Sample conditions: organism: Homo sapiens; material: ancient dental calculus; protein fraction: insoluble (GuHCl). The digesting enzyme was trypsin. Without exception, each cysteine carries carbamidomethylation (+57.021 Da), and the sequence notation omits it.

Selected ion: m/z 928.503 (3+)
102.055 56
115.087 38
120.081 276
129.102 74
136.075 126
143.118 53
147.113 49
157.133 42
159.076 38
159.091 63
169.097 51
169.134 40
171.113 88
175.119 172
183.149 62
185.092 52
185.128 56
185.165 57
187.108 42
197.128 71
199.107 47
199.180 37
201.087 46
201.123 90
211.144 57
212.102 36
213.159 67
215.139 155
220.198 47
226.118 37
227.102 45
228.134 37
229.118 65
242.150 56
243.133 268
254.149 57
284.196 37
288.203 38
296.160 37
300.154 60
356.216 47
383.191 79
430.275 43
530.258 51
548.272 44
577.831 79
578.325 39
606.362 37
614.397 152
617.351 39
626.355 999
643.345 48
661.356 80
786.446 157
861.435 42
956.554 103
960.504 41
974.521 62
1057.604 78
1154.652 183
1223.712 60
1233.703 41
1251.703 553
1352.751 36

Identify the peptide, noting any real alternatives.
IELSAFIEAVEAGTTPPTGIGDAIAALR
How sure: 0.99
Lower-ranked matches: nothing close

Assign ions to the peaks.
- 175.119: y1
- 288.203: y2
- 430.275: y4
- 614.397: y6
- 786.446: y8
- 956.554: y10
- 1057.604: y11
- 1154.652: y12
- 577.831: y12 2+
- 1251.703: y13
- 626.355: y13 2+
- 1352.751: y14
- 243.133: b2
- 356.216: b3
- 661.356: b6
- 974.521: b9
- 1233.703: y13-H2O
- 617.351: y13-H2O 2+
- 643.345: b6-H2O
- 215.139: a2
- 143.118: int. AV-CO
- 157.133: int. AI-CO
- 159.076: int. SA
- 171.113: int. AV
- 185.128: int. AI
- 199.107: int. TP
- 201.087: int. EA
- 201.123: int. LS
- 228.134: int. GIG
- 229.118: int. VE
- 296.160: int. TPP
- 300.154: int. EAV
- 102.055: Imm-E
- 120.081: Imm-F

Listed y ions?
y1, y2, y4, y6, y8, y10, y11, y12, y13 and y14.